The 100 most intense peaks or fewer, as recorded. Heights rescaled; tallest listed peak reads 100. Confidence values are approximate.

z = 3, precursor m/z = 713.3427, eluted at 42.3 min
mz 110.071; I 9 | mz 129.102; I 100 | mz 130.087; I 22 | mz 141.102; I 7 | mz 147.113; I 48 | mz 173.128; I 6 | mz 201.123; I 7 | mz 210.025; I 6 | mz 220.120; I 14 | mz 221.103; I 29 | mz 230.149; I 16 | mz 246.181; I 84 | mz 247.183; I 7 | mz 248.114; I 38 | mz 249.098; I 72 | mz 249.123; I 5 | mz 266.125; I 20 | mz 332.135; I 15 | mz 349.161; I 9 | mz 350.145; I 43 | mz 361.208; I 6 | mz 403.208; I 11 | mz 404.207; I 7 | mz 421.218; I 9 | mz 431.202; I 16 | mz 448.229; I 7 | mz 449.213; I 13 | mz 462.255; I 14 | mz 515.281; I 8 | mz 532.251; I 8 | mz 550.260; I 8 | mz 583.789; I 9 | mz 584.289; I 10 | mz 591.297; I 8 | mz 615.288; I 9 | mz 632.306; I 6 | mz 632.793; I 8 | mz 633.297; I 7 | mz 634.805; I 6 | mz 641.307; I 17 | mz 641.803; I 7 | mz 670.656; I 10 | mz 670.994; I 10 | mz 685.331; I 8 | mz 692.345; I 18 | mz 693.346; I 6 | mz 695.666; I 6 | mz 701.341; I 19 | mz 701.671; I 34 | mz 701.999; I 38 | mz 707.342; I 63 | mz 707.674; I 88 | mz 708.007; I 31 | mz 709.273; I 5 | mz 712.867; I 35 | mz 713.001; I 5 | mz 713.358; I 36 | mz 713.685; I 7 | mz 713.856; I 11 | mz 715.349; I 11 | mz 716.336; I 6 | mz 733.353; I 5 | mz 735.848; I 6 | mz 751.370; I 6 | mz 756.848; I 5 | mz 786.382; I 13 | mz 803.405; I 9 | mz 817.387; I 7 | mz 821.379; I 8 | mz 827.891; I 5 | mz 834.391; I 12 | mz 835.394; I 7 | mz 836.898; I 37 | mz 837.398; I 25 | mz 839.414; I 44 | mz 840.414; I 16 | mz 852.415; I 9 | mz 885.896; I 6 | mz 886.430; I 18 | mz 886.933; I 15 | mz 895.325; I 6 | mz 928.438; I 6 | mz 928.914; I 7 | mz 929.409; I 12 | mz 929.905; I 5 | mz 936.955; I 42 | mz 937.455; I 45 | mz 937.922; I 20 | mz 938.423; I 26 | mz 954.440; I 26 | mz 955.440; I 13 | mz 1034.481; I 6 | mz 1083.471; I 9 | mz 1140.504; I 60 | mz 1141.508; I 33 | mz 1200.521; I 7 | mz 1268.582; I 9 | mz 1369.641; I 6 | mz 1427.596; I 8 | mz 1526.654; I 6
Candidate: QHTVTTTTKGEN[Deamidated]FTETDVK
Posterior probability: 0.99
Modifications: deamidation on N12; Molecular formula: C90H144N24O36; Error: -5.3 ppm; Matched intensity: 72%; Backbone bonds with an ion: 18 of 18; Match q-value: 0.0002; Protein: Major prion protein (PRNP, P04156); Residues: 186-204; Species: Homo sapiens; Stretches of unproven order: none
Annotation: 110.071 = imm(H) | 129.102 = y1-H2O | 130.087 = y1-NH3 | 147.113 = y1 | 173.128 = int TV-CO | 201.123 = int TV | 230.149 = int TK | 246.181 = y2 | 247.183 = y2 iso1 | 248.114 = b2-H2O | 249.098 = b2-NH3 | 249.123 = int FT | 266.125 = b2 | 349.161 = b3-H2O | 350.145 = b3-NH3 | 361.208 = y3 | 448.229 = b4-H2O | 449.213 = b4-NH3 | 462.255 = y4 | 550.260 = b5-NH3 | 583.789 = b11-H2O++ | 584.289 = b11-NH3++ | 591.297 = y5 | 634.805 = y11++ | 641.307 = b12-H2O++ | 670.656 = y18+++ | 670.994 = y18+++ iso1 | 685.331 = y12++ | 692.345 = y6 | 693.346 = y6 iso1 | 707.342 = precursor-H2O+++ | 707.674 = precursor-H2O+++ iso1 | 708.007 = precursor-H2O+++ iso2 | 735.848 = y13++ | 751.370 = b7-H2O | 786.382 = y14++ | 827.891 = y15-H2O++ | 836.898 = y15++ | 837.398 = y15++ iso1 | 839.414 = y7 | 840.414 = y7 iso1 | 852.415 = b8-H2O | 886.430 = y16++ | 886.933 = y16++ iso1 | 928.438 = y17-NH3++ | 936.955 = y17++ | 937.455 = y17++ iso1 | 937.922 = b17-H2O++ | 938.423 = b17-NH3++ | 954.440 = y8 | 955.440 = y8 iso1 | 1083.471 = y9 | 1140.504 = y10 | 1141.508 = y10 iso1 | 1369.641 = y12

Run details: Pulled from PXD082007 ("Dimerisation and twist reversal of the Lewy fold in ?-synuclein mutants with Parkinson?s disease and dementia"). The sample was sourced from Homo sapiens. Enzymatic digestion was performed using trypsin. The data were collected using HCD fragmentation.